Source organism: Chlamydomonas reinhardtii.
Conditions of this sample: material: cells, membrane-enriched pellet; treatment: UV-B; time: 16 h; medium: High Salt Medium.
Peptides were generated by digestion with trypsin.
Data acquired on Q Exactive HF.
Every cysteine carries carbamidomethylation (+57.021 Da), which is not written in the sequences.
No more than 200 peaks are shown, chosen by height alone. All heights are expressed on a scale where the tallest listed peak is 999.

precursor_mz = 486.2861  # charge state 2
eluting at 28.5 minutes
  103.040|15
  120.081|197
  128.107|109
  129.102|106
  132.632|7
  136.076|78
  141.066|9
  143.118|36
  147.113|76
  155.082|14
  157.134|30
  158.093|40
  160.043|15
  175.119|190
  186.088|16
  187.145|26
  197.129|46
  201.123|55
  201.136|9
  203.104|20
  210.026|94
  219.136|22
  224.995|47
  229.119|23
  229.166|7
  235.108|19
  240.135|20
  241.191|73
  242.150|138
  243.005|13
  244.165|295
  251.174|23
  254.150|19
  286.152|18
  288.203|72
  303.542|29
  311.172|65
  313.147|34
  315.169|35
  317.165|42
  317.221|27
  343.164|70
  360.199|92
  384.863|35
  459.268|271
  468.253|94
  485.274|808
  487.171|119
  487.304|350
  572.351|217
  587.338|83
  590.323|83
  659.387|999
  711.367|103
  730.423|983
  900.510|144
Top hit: AGLASLVGQR [0.99]
Mods: none
Formula: C41H74N14O13
Calculated monoisotopic mass: 970.5560 Da
Error: +1.7 ppm
Bond coverage: 6 of 9
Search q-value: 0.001
Protein match: Uncharacterized protein (CHLRE_04g217933v5, A0A2K3DTG8)
Position in protein: 243-252
Order taken from the database: A1-L3, G8-Q9
What each peak is: {"175.119": "y1", "360.199": "y3", "459.268": "y4", "572.351": "y5", "659.387": "y6", "730.423": "y7", "242.150": "b3", "158.093": "y1-NH3", "286.152": "y2-NH3", "186.088": "internal-GQ", "201.123": "internal-SL"}